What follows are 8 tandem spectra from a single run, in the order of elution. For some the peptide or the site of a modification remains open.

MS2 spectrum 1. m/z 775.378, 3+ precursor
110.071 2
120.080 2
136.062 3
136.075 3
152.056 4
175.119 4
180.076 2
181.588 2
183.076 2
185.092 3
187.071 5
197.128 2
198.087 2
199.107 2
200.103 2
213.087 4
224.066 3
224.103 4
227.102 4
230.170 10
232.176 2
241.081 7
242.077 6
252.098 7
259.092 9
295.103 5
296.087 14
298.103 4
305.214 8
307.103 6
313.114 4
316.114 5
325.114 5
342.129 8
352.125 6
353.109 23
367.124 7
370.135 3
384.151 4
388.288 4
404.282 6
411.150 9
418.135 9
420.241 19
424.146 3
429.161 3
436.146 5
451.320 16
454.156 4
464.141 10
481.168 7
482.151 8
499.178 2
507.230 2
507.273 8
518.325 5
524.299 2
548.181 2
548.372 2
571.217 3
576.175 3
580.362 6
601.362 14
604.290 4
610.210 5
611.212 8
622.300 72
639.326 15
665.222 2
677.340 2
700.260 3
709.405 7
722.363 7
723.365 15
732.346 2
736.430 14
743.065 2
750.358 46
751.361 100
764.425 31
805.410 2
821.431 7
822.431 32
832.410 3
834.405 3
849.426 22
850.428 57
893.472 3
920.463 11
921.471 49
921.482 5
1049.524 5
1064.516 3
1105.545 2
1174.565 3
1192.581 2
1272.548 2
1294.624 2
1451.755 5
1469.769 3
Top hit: (tmtpro)-VNT(ph)YPEDSLPDEEK(tmtpro) (0.90)
Theoretical neutral mass: 2323.1118 Da | From protein: Mitogen-activated protein kinase kinase kinase kinase 5 (Map4k5, Q8BPM2)
Ions assigned: b4-H3PO4 = 764.43, y1 = 451.32, b3-H3PO4 = 601.36, cleaved tag = 305.21, y3 = 709.41, b1 = 404.28, y2 = 580.36, b2 = 518.33, y5 = 921.48, immonium Y = 136.08, b8-H2O = 1272.55, b7-H3PO4 = 1105.55, b8-H3PO4 = 1192.58

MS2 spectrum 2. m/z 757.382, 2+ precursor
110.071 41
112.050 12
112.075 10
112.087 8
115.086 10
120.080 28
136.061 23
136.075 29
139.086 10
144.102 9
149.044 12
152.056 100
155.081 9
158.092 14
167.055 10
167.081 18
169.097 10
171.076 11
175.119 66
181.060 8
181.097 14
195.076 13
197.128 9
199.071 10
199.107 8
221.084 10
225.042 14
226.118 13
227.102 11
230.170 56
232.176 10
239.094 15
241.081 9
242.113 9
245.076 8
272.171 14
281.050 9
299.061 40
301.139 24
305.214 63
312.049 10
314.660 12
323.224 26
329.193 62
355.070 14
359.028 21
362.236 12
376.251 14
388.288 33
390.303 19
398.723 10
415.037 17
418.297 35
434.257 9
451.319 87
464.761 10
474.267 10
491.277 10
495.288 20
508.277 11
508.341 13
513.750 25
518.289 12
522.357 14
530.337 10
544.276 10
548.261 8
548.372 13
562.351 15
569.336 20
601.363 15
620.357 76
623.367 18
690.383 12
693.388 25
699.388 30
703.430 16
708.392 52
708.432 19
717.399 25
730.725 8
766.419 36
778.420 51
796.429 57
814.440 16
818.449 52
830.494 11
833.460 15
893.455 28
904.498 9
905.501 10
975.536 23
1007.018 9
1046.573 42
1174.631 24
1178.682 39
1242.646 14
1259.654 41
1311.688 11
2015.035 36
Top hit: (tmtpro)-ISDPLTSS(ph)PGR (0.75); (tmtpro)-ISDPLTS(ph)SPGR (0.15); (tmtpro)-ISDPLT(ph)SSPGR (0.05)
From protein: DNA replication licensing factor MCM2 (Mcm2, P97310)
Ions assigned (first sequence): b3 = 620.36, y1 = 175.12, cleaved tag = 305.21, y3 = 329.19, y8-H3PO4 = 796.43, p-H3PO4(2+) = 708.39, b1 = 418.30, a1 = 390.30, y1-NH3 = 158.09, b5 = 830.49, immonium R-NH3 = 112.09

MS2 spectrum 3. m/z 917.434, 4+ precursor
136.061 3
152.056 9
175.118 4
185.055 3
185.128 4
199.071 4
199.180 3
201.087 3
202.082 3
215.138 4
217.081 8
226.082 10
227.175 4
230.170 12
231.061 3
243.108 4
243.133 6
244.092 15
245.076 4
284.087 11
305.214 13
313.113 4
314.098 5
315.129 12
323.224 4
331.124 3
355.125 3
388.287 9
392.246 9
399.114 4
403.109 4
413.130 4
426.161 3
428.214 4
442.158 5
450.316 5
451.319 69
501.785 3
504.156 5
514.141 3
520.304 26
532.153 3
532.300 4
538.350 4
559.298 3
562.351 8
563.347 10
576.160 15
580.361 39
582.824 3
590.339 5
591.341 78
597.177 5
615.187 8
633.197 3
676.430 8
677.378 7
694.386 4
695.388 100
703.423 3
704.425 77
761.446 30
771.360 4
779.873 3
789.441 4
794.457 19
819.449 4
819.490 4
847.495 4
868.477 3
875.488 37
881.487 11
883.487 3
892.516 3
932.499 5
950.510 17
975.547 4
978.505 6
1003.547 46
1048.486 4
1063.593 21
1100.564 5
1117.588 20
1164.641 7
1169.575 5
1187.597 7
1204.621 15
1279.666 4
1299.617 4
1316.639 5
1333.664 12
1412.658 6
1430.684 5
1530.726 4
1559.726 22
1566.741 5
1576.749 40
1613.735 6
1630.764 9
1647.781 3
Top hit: (tmtpro)-SQALGNQNSENEALLEGDDDTLS(ph)SVDEK(tmtpro) (0.98)
Theoretical neutral mass: 3665.7078 Da | From protein: Lipopolysaccharide-responsive and beige-like anchor protein (Lrba, Q9ESE1)
Ions assigned: y3 = 695.39, b3 = 591.34, b4 = 704.43, y1 = 451.32, b7 = 1003.55, b12 = 1576.75, y2 = 580.36, b6 = 875.49, b5 = 761.45, b2 = 520.30, b12-NH3 = 1559.73, y7-H3PO4 = 1063.59, b8 = 1117.59, y4 = 794.46, y6-H3PO4 = 950.51, b9 = 1204.62, int EN = 244.09, cleaved tag = 305.21, int NEA = 315.13, b10 = 1333.66, y5 = 881.49, a3 = 563.35, int EN-H2O = 226.08, b1 = 392.25, b13-NH3 = 1630.76, int SE = 217.08, y2-H2O = 562.35, a4 = 676.43, y8-H3PO4 = 1164.64, b9-NH3 = 1187.60, y3-H2O = 677.38, int LE = 243.13, b10-NH3 = 1316.64, y12-H3PO4 = 1566.74, b8-NH3 = 1100.56, b11-NH3 = 1430.68, y6 = 1048.49, y9-H3PO4 = 1279.67, int NSE-H2O = 313.11, int AL = 185.13, int NEAL = 428.21, int NQ = 243.11, int GDDD = 403.11, int SE-H2O = 199.07, y7-H3PO4(2+) = 532.30, int TL = 215.14, int LL = 227.18, a7 = 975.55, int DE = 245.08, a6 = 847.50, int NS = 202.08, int LL-CO = 199.18, int DD = 231.06, b13 = 1647.78, y8-H3PO4(2+) = 582.82, int EA = 201.09, int NSE = 331.12

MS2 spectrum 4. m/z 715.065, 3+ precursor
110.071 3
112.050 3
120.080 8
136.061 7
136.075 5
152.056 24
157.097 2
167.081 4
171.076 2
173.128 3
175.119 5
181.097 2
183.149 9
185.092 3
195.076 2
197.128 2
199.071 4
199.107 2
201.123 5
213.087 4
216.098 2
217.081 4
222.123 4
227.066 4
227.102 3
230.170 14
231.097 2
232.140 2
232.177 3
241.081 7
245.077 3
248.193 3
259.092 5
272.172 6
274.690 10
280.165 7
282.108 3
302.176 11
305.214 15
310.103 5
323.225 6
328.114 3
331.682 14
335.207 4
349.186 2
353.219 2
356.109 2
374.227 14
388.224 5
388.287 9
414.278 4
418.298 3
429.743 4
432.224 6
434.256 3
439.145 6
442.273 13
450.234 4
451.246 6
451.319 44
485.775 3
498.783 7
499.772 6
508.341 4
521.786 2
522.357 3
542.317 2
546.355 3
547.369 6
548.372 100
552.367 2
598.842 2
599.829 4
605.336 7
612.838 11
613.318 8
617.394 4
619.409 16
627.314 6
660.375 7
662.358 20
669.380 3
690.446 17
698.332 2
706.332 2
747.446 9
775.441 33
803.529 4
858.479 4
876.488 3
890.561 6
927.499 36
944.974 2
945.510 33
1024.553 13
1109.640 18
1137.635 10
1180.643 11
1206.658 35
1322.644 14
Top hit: (tmtpro)-HYGITS(ph)PISLAAPK(tmtpro) (0.90); (tmtpro)-HYGIT(ph)SPISLAAPK(tmtpro) (0.10)
Theoretical neutral mass: 2142.1735 Da | From protein: Poly(A) polymerase alpha (Papola, Q61183)
Ions assigned (first sequence): y2 = 548.37, y1 = 451.32, b4 = 775.44, b6-H3PO4 = 945.51, b3 = 662.36, y4 = 690.45, y3 = 619.41, cleaved tag = 305.21, b9-H2O = 1322.64, b3(2+) = 331.68, b1 = 442.27, y2(2+) = 274.69, a4 = 747.45, b2 = 605.34, y6 = 890.56, b8(2+) = 627.31, b4(2+) = 388.22, int IS = 201.12, immonium Y = 136.08, y5 = 803.53, a1 = 414.28, b5-H2O(2+) = 429.74, b5-H2O = 858.48, immonium H = 110.07, b5 = 876.49, int IS-CO = 173.13, b7-H3PO4(2+) = 521.79, int LAAP = 353.22

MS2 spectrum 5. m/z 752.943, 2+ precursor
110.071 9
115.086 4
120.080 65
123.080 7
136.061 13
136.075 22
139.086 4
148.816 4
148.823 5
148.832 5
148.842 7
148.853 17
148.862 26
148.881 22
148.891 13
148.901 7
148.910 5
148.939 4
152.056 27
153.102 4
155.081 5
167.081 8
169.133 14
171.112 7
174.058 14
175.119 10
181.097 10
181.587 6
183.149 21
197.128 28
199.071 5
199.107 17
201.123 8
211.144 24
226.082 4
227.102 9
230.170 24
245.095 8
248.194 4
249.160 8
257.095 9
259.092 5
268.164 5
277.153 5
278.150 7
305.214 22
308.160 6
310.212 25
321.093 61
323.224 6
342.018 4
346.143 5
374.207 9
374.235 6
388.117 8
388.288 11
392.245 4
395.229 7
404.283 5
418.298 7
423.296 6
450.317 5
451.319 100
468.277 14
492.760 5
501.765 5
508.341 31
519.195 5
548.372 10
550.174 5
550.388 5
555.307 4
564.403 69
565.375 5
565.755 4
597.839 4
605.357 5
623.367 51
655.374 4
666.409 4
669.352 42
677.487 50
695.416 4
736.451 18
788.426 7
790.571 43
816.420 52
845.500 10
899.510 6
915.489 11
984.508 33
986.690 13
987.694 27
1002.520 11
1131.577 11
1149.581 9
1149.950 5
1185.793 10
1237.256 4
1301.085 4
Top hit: (ac)-MM(ox)PTPVILLK(tmtpro) (0.98)
Theoretical neutral mass: 1503.8729 Da | From protein: T-complex protein 1 subunit eta (Cct7, P80313)
Ions assigned: y1 = 451.32, y2 = 564.40, b2 = 321.09, y3 = 677.49, y4 = 790.57, int PVI = 310.21, cleaved tag = 305.21, b1 = 174.06, y6 = 986.69, b2-CH4SO = 257.10, int PTPV = 395.23, int PVIL = 423.30, int M(ox)PT = 346.14, b4 = 519.20

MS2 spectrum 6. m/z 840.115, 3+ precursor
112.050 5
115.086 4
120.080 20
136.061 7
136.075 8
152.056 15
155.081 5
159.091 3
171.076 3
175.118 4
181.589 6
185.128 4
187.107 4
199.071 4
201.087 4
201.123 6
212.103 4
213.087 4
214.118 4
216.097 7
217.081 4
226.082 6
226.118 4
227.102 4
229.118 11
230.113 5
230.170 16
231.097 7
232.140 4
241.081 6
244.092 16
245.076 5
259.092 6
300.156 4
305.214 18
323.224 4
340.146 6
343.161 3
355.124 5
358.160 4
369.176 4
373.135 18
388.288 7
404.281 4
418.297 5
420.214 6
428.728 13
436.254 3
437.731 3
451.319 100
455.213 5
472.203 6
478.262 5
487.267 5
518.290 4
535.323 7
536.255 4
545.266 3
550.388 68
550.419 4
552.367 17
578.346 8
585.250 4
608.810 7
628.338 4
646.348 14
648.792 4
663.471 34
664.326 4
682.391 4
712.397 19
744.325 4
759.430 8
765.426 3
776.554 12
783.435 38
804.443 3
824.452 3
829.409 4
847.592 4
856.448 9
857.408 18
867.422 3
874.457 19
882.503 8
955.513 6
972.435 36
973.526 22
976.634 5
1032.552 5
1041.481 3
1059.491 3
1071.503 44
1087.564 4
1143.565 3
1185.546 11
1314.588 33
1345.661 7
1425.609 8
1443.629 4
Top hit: (tmtpro)-GSS(ph)QLDVNEEVEALIVK(tmtpro) (0.65); (tmtpro)-GS(ph)SQLDVNEEVEALIVK(tmtpro) (0.30)
From protein: Multidrug resistance-associated protein 1 (Abcc1, O35379)
Ions assigned (first sequence): y1 = 451.32, y2 = 550.39, b7 = 1071.50, b6 = 972.44, y3 = 663.47, b9 = 1314.59, b7-H3PO4 = 973.53, b6-H3PO4 = 874.46, b5 = 857.41, int NEE = 373.14, cleaved tag = 305.21, int NE = 244.09, b4-H3PO4 = 646.35, y4 = 776.55, int LD = 229.12, b8 = 1185.55, b5-H3PO4 = 759.43, b10-H2O = 1425.61, int NE-CO = 216.10, b10-H3PO4 = 1345.66, int EE-CO = 231.10, int EE-H2O = 241.08, int LD-CO = 201.12, int NE-H2O = 226.08, int VNEE = 472.20, int EE = 259.09, y6 = 976.63, int NEE-H2O = 355.12, b8-H3PO4 = 1087.56, int AL = 185.13, int EEV = 358.16, int VEA = 300.16, int EA = 201.09, b3-H3PO4 = 518.29, int VN = 214.12, b10 = 1443.63, y5 = 847.59, a5 = 829.41, b4 = 744.33, int VNE = 343.16

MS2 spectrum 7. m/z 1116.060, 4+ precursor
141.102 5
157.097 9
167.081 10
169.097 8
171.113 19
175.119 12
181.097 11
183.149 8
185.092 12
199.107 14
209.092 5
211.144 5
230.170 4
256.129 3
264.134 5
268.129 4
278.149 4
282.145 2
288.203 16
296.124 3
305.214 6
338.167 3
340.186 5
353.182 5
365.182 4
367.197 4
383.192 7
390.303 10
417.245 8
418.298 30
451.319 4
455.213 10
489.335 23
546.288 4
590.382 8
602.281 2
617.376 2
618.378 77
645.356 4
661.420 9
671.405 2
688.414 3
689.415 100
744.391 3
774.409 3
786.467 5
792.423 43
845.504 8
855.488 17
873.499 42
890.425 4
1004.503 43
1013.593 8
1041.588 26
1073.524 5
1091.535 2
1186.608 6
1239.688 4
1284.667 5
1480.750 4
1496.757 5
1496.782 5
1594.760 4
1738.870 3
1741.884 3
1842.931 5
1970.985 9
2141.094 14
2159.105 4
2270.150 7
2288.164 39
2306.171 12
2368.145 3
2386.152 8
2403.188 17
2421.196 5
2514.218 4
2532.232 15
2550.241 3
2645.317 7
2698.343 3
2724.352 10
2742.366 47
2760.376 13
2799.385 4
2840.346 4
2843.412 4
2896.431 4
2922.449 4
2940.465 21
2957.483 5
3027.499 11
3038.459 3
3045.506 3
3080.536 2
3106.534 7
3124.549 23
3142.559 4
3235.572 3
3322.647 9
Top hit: (tmtpro)-LAEAPSPAPTPSPTPLEDFGLQTSASPGRLS(ph)PDFVEELR (0.98)
Theoretical neutral mass: 4460.2113 Da
Ions assigned: b4 = 689.42, b3 = 618.38, y25-H3PO4 = 2742.37, y8 = 1004.50, y6 = 792.42, b6 = 873.50, y21-H3PO4 = 2288.16, b1 = 418.30, b8 = 1041.59, b2 = 489.34, y29-H3PO4 = 3124.55, y27-H3PO4 = 2940.47, int GL = 171.11, b6-H2O = 855.49, y22-H3PO4 = 2403.19, y2 = 288.20, y23-H3PO4 = 2532.23, int PT = 199.11, y20-H3PO4 = 2141.09, int PS = 185.09, y1 = 175.12, int PT-H2O = 181.10, y28-H3PO4 = 3027.50, int PLED = 455.21, int PS-H2O = 167.08, a1 = 390.30, y18-H3PO4 = 1970.99, y31-H3PO4 = 3322.65, a4 = 661.42, int PS-CO = 157.10, a8 = 1013.59, y3 = 417.25, int PL-CO = 183.15, a6 = 845.50, y21 = 2386.15, a3 = 590.38, int AP = 169.10, y24-H3PO4 = 2645.32, int PTPS = 383.19, cleaved tag = 305.21, y10-H3PO4 = 1186.61, int AP-CO = 141.10, int APSP = 353.18, int PL = 211.14, int PLE = 340.19, y17-H3PO4 = 1842.93, y9-H3PO4 = 1073.52, y13-H3PO4 = 1496.78, b5 = 786.47, int PSP-H2O = 264.13, y26-H3PO4 = 2843.41, y7-NH3 = 890.43, y5 = 645.36, y25 = 2840.35, y13 = 1594.76, b10 = 1239.69, int PAPT = 367.20, y4 = 546.29, y21-H2O = 2368.15, y16-H3PO4 = 1741.88, y27 = 3038.46, y6-H2O = 774.41, int APS = 256.13, int PSP = 282.15, y19(2+) = 1091.54, b4-H2O = 671.41, int PLEDF = 602.28

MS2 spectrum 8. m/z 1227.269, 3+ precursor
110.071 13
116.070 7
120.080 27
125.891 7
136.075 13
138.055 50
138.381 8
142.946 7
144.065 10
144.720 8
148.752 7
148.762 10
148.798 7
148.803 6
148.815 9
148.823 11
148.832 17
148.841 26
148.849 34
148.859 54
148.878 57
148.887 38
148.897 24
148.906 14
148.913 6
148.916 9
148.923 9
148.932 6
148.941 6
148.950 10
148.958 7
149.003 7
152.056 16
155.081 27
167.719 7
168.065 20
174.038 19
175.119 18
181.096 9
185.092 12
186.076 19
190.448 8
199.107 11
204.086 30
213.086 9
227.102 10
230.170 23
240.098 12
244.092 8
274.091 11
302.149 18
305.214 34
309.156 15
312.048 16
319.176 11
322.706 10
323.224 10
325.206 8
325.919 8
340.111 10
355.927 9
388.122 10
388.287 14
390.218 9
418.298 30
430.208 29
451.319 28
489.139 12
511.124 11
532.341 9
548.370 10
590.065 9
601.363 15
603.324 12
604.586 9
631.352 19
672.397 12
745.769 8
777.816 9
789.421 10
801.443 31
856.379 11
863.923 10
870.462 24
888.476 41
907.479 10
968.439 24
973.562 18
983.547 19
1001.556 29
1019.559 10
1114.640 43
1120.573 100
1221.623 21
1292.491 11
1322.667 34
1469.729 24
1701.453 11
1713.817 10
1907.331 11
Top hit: (tmtpro)-LGGS(ph)AESLIPGFQPTQGDAFTTPSFSAGTGLQR (0.90)
Theoretical neutral mass: 3678.7892 Da | From protein: AP2 associated kinase 1 (Aak1, A0A571BDM4)
Ions assigned: y11 = 1120.57, b9-H3PO4 = 1114.64, b7-H3PO4 = 888.48, cleaved tag = 305.21, y13 = 1322.67, b6-H3PO4 = 801.44, b1 = 418.30, int PGFQ = 430.21, b8-H3PO4 = 1001.56, immonium F = 120.08, y14 = 1469.73, b7-H2O = 968.44, y12 = 1221.62, y6 = 631.35, int PGF = 302.15, y1 = 175.12, b4-H3PO4 = 601.36, b5-H3PO4 = 672.40, y8 = 789.42, b3 = 532.34, int GDA = 244.09

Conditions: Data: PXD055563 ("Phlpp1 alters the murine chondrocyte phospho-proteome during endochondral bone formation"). The sample originates from Mus musculus. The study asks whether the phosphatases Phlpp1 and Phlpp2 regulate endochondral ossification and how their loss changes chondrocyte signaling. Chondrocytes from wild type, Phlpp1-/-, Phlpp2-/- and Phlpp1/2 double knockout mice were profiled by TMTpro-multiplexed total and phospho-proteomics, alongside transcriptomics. Conditions of this sample: material: chondrocytes; extract: phosphopeptide enriched (Fe-NTA); fraction: 07. Proteins were digested with trypsin. Instrument | Orbitrap Fusion Lumos.